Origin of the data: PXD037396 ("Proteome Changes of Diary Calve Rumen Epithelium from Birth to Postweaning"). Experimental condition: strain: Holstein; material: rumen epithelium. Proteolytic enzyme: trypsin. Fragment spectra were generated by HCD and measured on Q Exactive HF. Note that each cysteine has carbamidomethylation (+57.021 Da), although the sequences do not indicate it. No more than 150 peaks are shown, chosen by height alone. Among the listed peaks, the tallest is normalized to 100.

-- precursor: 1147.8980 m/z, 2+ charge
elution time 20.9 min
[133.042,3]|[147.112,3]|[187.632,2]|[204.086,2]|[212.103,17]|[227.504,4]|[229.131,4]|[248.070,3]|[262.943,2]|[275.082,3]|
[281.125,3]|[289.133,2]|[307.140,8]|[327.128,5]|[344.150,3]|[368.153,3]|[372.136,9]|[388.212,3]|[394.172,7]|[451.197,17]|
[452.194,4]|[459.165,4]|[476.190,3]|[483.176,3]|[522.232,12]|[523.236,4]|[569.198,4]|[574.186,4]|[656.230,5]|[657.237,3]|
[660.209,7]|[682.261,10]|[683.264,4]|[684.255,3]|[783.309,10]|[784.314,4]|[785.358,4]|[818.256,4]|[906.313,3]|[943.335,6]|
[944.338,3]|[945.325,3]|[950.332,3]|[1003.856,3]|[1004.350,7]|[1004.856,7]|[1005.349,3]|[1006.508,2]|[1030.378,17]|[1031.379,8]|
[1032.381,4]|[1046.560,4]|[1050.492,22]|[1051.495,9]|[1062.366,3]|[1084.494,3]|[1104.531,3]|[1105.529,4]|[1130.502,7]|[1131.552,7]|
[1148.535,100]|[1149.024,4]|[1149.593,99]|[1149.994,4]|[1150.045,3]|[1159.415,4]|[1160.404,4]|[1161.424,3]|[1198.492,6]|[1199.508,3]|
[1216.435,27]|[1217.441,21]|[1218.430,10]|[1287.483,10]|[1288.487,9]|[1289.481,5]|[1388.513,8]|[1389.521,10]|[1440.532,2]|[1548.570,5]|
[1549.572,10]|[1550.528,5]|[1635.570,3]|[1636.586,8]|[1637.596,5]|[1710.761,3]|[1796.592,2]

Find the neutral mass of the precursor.
Neutral mass = 2 × (m/z − 1.00728) = 2293.781 Da.

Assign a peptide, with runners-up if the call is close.
(+42.01)-MDPNCSCTAGESCTCAGSCK - very strong

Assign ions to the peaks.
1216.44 [y11] | 1217.44 [y11 isotope] | 1030.38 [y9] | 451.20 [y4] | 522.23 [y5] | 682.26 [y6] | 1287.48 [y12] | 1389.52 [y13 isotope] | 783.31 [y7] | 1288.49 [y12 isotope] | 1388.51 [y13] | 1031.38 [y9 isotope] | 307.14 [y2] | 660.21 [b5] | 394.17 [y3] | 1004.86 [y18 2+ 2nd isotope] | 1004.35 [y18 2+ isotope] | 943.34 [y8] | 1289.48 [y12 2nd isotope] | 327.13 [int(DPN)] | 1548.57 [y14] | 1032.38 [y9 2nd isotope] | 459.17 [int(PNCS)] | 1159.42 [y10] | 683.26 [y6 isotope] | 784.31 [y7 isotope] | 523.24 [y5 isotope] | 944.34 [y8 isotope] | 1005.35 [y18 2+ 3rd isotope] | 1635.57 [y15] | 1003.86 [y18 2+] | 147.11 [y1] | 133.04 [immonium C(cam)] | 289.13 [y2-H2O]

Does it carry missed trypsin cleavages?
Zero missed sites.

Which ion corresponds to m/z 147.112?
m/z 147.112 is due to y1, that is, the last residue (K), charge 1+.

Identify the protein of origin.
Metallothionein-2 (MT2A, P68301), residues 1 to 20.